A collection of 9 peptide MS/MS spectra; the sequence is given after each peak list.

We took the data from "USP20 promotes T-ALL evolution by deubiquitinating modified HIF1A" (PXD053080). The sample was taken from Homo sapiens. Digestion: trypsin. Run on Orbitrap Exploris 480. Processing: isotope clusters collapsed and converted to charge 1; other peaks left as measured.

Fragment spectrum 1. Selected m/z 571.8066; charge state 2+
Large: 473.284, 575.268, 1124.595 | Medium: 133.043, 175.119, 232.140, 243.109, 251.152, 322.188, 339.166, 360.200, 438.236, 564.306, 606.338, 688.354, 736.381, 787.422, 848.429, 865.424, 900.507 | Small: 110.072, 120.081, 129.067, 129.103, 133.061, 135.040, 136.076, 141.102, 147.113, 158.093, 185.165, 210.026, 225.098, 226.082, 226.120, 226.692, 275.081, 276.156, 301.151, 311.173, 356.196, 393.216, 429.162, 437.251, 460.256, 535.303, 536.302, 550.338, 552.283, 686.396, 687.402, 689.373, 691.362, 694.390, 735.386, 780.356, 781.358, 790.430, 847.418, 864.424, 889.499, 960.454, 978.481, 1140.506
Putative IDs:
- QNIVLPSDEK [very high, 99%]
Intensity explained: 28%; Backbone bonds with an ion: 6 of 9; Protein: OTU domain-containing protein 4 (OTUD4, Q01804); Organism: Homo sapiens; Order not fixed by the main ion series: Q1-N2, P6-D8
Identified fragments:
- 575.268: y5
- 688.354: y6
- 787.422: y7
- 339.166: b3-NH3
- 438.236: b4-NH3
- 900.507: y8
- 243.109: b2
- 356.196: b3
- 129.103: y1-H2O
- 147.113: y1
- 226.082: b2-NH3
- 276.156: y2
- 225.098: b2-H2O
- 550.338: b5-H2O
- 429.162: int PSDE
- 437.251: b4-H2O

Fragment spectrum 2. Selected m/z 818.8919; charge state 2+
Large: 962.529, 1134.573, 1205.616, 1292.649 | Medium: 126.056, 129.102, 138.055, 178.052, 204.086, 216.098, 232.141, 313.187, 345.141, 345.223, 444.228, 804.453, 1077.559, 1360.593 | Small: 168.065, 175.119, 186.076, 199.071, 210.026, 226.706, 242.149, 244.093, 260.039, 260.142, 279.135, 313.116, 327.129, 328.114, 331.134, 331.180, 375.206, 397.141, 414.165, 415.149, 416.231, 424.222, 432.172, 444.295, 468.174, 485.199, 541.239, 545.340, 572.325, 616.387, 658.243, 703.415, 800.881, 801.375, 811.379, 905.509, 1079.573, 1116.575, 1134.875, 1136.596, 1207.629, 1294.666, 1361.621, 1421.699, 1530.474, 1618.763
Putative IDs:
- TNESLSLPFQC[+57.0215]QGR [high, 90%]
Intensity explained: 26%; Backbone bonds with an ion: 5 of 13; Protein: GRB2-associated and regulator of MAPK protein 2 (GAREM2, Q75VX8); Organism: Homo sapiens; Order not fixed by the main ion series: T1-N2, L5-Q12
Identified fragments:
- 1205.616: y10
- 1292.649: y11
- 216.098: b2
- 345.141: b3
- 232.141: y2
- 1421.699: y12
- 432.172: b4
- 328.114: b3-NH3
- 175.119: y1
- 415.149: b4-NH3
- 199.071: b2-NH3
- 327.129: b3-H2O
- 414.165: b4-H2O

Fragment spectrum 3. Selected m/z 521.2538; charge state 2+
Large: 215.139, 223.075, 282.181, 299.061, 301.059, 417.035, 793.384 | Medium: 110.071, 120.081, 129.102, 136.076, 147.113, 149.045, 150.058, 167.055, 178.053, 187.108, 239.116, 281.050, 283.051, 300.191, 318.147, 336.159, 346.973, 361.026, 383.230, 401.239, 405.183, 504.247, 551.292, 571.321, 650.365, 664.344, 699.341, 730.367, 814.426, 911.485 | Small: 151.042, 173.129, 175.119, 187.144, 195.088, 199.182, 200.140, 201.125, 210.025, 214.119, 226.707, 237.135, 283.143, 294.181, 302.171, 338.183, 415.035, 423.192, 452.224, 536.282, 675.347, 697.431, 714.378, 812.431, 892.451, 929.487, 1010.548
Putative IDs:
- SIRSGYEVM [high, 90%]
Intensity explained: 10%; Backbone bonds with an ion: 4 of 8; Protein: CD63 antigen (CD63, P08962); Organism: Homo sapiens; Order not fixed by the main ion series: S1-I2, R3-Y6
Identified fragments:
- 793.384: b7
- 664.344: b6
- 136.076: imm Y
- 150.058: y1
- 214.119: b4-NH3++
- 892.451: b8
- 201.125: b2
- 173.129: a2

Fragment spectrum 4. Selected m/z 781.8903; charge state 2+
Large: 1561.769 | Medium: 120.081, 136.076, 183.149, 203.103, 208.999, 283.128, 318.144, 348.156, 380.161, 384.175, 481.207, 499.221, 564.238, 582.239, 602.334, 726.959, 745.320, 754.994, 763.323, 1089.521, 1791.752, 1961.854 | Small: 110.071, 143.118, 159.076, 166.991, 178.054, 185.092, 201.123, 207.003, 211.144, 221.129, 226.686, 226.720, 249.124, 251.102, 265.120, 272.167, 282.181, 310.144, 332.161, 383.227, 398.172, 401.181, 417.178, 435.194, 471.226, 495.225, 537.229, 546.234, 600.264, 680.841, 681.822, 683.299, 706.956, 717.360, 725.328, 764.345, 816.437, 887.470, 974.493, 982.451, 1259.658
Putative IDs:
- TTTGLDSAVDPVQMK [high, 90%]
Intensity explained: 15%; Backbone bonds with an ion: 7 of 14; Protein: ATP-dependent zinc metalloprotease YME1L1 (YME1L1, Q96TA2); Organism: Homo sapiens; Order not fixed by the main ion series: T3-L5, P11-K15
Identified fragments:
- 602.334: y5
- 1089.521: y10
- 203.103: b2
- 717.360: y6
- 974.493: y9
- 185.092: b2-H2O
- 887.470: y8
- 816.437: y7
- 680.841: y13++

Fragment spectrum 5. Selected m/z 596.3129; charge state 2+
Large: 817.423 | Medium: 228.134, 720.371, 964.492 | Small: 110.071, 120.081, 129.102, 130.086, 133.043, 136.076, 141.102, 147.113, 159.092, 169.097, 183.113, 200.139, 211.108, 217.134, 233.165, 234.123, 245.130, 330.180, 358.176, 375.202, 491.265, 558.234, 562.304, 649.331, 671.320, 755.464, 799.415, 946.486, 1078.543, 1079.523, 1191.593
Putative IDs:
- LNFPASAC[+57.0215]ALK [very high, 99%]
Intensity explained: 89%; Backbone bonds with an ion: 8 of 10; Protein: Neuralized-like protein 4 (NEURL4, Q96JN8); Organism: Homo sapiens; Order not fixed by the main ion series: C8-L10
Identified fragments:
- 817.423: y8
- 228.134: b2
- 964.492: y9
- 720.371: y7
- 120.081: imm F
- 649.331: y6
- 211.108: b2-NH3
- 375.202: b3
- 200.139: a2
- 558.234: int PASAC[+57.0215]A
- 562.304: y5
- 491.265: y4
- 799.415: y8-H2O
- 133.043: imm C(cam)
- 147.113: y1
- 1078.543: y10
- 141.102: int PA-CO
- 217.134: int FP-CO
- 358.176: b3-NH3
- 169.097: int PA
- 129.102: y1-H2O
- 946.486: y9-H2O
- 245.130: int FP
- 130.086: y1-NH3

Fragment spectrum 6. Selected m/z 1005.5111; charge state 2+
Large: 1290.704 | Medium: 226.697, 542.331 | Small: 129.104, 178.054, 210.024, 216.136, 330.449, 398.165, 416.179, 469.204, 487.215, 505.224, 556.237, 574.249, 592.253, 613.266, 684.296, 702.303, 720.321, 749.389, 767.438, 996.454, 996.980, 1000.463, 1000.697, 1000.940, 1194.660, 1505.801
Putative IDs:
- SSSATASQPPESLPQPGLQK [high, 90%]
Intensity explained: 72%; Backbone bonds with an ion: 5 of 19; Protein: Protein PRRC2B (PRRC2B, Q5JSZ5); Organism: Homo sapiens; Order not fixed by the main ion series: S1-A6, P9-L13, P14-Q15, P16-K20
Identified fragments:
- 1290.704: y12
- 542.331: y5
- 767.438: y7
- 1505.801: y14
- 487.215: b6-H2O
- 720.321: b8
- 702.303: b8-H2O
- 996.980: parent-NH3++
- 416.179: b5-H2O
- 505.224: b6
- 574.249: b7-H2O
- 592.253: b7
- 129.104: y1-H2O

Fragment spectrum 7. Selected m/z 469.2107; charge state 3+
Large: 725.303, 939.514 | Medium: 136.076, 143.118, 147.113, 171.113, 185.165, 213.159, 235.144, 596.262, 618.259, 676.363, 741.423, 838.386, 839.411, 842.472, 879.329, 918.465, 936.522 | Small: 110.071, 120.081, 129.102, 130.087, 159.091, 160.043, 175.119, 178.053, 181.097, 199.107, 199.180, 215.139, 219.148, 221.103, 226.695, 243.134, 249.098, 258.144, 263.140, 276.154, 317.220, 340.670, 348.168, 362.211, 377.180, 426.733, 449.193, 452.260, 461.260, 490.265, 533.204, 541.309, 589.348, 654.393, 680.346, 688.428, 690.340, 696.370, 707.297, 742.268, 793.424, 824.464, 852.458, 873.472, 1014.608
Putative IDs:
- AVGIWHC[+57.0215]GSC[+57.0215]MK [high, 90%]
Intensity explained: 16%; Backbone bonds with an ion: 5 of 11; Protein: Large ribosomal subunit protein eL43 (RPL37A, P61513); Organism: Homo sapiens; Order not fixed by the main ion series: A1-V2, G3-I4, C7-M11
Identified fragments:
- 143.118: a2
- 171.113: b2
- 618.259: y10++
- 147.113: y1
- 879.329: y7
- 110.071: imm H
- 129.102: y1-H2O
- 130.087: y1-NH3
- 742.268: y6
- 159.091: imm W
- 533.204: y8++

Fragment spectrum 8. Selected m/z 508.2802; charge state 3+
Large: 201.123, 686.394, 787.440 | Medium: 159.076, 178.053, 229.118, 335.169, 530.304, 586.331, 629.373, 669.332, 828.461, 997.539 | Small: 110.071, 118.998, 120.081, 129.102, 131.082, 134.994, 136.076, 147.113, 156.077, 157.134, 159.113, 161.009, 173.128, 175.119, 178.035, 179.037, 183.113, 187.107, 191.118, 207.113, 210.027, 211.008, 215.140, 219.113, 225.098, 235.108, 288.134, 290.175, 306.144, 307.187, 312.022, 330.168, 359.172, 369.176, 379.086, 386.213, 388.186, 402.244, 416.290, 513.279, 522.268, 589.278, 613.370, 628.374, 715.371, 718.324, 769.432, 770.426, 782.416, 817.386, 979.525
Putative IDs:
- SHPSLQSEQIGIVK [high, 90%]
Intensity explained: 4%; Backbone bonds with an ion: 4 of 13; Protein: E3 ubiquitin-protein ligase MYCBP2 (MYCBP2, O75592); Organism: Homo sapiens; Order not fixed by the main ion series: S1-H2, P3-L5, Q6-I10, G11-V13
Identified fragments:
- 129.102: y1-H2O
- 225.098: b2
- 147.113: y1
- 416.290: y4
- 110.071: imm H
- 522.268: b5

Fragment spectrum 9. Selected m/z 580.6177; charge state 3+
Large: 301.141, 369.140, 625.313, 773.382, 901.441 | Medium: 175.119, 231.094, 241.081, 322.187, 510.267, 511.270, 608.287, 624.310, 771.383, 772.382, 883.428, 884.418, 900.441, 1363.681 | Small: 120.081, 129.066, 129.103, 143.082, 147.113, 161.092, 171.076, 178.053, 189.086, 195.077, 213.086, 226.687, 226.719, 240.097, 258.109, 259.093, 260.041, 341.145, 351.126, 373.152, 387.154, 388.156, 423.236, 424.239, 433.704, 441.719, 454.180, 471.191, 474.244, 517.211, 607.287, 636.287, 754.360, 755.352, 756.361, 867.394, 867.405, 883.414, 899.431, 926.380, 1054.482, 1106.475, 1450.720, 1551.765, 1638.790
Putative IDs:
- TSTSPIVKSFNRNEC[+57.0215] [high, 90%]
Intensity explained: 16%; Backbone bonds with an ion: 6 of 14; Order not fixed by the main ion series: P5-V7, S9-C15
Identified fragments:
- 625.313: y10-NH3++
- 1363.681: y11
- 1551.765: y13
- 1450.720: y12
- 120.081: imm F
- 1638.790: y14
- 161.092: a2
- 189.086: b2
- 926.380: y7
- 1054.482: y8
- 171.076: b2-H2O